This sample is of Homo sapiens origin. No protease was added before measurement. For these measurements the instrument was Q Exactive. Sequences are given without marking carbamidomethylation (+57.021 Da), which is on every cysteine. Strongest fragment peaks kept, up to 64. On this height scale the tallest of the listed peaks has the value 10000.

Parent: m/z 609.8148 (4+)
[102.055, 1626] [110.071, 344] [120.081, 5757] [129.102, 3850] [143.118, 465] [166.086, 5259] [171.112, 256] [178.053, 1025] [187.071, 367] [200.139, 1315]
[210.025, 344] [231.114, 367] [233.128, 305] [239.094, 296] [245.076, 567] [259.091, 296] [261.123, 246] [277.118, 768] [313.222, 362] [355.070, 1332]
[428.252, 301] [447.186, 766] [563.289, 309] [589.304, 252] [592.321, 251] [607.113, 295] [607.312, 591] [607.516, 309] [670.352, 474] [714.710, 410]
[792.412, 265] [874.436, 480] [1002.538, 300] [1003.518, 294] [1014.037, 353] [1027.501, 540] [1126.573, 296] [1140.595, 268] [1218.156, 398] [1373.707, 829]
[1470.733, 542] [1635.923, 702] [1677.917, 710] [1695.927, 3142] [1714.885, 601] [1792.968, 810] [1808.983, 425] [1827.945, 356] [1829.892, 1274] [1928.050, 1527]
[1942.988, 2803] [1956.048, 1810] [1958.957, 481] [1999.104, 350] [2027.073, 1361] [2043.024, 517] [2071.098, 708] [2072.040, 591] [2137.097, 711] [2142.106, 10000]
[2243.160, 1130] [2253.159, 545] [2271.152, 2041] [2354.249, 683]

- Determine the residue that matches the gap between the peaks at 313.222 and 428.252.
  For a gap of 115.030, the match is aspartate (D), with residue mass 115.027.

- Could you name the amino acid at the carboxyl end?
  Phenylalanine [F].

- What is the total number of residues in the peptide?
  21 residues.

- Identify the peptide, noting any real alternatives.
  AKIDQNVEELKGRLTPYADEF (prob. 0.99)

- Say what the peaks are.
  * 166.086 = y1 +F
* 200.139 = b2 +AK
* 313.222 = b3 +I
* 428.252 = b4 +D
* 670.352 = b6 +QN
* 1027.501 = b9 +VEE
* 1140.595 = b10 +L
* 1695.927 = b15
* 1792.968 = b16 +P
* 1956.048 = b17 +Y
* 2027.073 = b18 +A
* 1014.037 = b18++
* 2142.106 = b19 +D
* 714.710 = b19+++
* 2271.152 = b20 +E
* 277.118 = y2-H2O
* 1677.917 = b15-H2O
* 2253.159 = b20-H2O
* 1928.050 = a17
* 2243.160 = a20
* 187.071 = internal AD
* 233.128 = internal PY-CO
* 245.076 = internal DE
* 259.091 = internal EE
* 261.123 = internal PY
* 447.186 = internal PYAD
* 102.055 = immonium E
* 120.081 = immonium F

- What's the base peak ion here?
  m/z 2142.106 corresponds to b19, i.e. the first 19 residues (AKIDQNVEELKGRLTPYAD), charge 1+.

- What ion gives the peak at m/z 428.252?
  The signal at m/z 428.252 corresponds to b4, namely the first 4 residues (AKID), charge 1+.

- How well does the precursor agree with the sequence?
  The theoretical m/z is 609.8156, which gives an error of -1.3 ppm.